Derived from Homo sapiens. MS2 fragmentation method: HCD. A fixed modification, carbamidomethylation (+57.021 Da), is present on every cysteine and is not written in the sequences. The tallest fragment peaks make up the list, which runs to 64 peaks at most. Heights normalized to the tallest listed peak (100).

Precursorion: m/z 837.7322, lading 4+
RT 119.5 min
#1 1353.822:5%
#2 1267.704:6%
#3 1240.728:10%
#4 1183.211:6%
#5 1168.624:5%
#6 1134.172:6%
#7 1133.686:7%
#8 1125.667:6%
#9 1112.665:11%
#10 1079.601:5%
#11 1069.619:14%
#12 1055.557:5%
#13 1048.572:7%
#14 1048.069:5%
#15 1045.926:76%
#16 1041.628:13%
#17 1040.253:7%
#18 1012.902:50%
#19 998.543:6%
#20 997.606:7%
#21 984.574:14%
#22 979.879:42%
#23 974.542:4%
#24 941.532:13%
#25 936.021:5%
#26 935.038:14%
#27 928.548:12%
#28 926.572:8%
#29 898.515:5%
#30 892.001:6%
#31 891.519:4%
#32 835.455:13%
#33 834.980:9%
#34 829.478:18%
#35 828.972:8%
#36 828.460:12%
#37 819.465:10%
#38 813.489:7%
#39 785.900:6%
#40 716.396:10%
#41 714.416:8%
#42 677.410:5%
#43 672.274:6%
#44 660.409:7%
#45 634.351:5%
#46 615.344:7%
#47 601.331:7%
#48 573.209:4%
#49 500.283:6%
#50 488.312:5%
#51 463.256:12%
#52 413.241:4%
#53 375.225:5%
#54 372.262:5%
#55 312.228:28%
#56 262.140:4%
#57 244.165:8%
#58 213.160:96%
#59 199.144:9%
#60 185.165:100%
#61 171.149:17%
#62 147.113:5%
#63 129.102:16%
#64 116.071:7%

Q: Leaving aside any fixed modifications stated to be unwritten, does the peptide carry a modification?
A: No modifications to list.

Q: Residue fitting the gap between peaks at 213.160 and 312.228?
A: The peaks are 99.068 apart, matching valine (V) with residue mass 99.068.

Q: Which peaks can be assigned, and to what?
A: 116.071: y1 +P; 244.165: y2 +K; 372.262: y3 +K; 615.344: y6 +GGE; 716.396: y7 +T; 829.478: y8 +L; 928.548: y9 +V; 1041.628: y10 +L; 1112.665: y11 +A; 1240.728: y12 +Q; 1353.822: y13 +L; 677.410: y13²⁺; 834.980: y16²⁺ +SDI; 891.519: y17²⁺ +L; 935.038: y18²⁺ +S; 984.574: y19²⁺ +V; 1069.619: y21²⁺ +GI; 1133.686: y22²⁺ +K; 1183.211: y23²⁺ +V; 898.515: y26³⁺ +NDV; 941.532: y27³⁺ +E; 979.879: y28³⁺ +D; 1012.902: y29³⁺ +V; 1045.926: y30³⁺ +V; 213.160: b2 +LV; 312.228: b3 +V; 1267.704: b12; 634.351: b12²⁺; 185.165: a2; 171.149: VV-CO internal; 199.144: VV internal; 413.241: VVVD internal

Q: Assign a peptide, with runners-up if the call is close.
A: LVVVDENDVVKGIVSLSDILQALVLTGGEKKP (prob. 99%)

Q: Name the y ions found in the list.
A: y1, y2, y3, y6, y7, y8, y9, y10, y11, y12, y13, y16, y17, y18, y19, y21, y22, y23, y26, y27, y28, y29 and y30.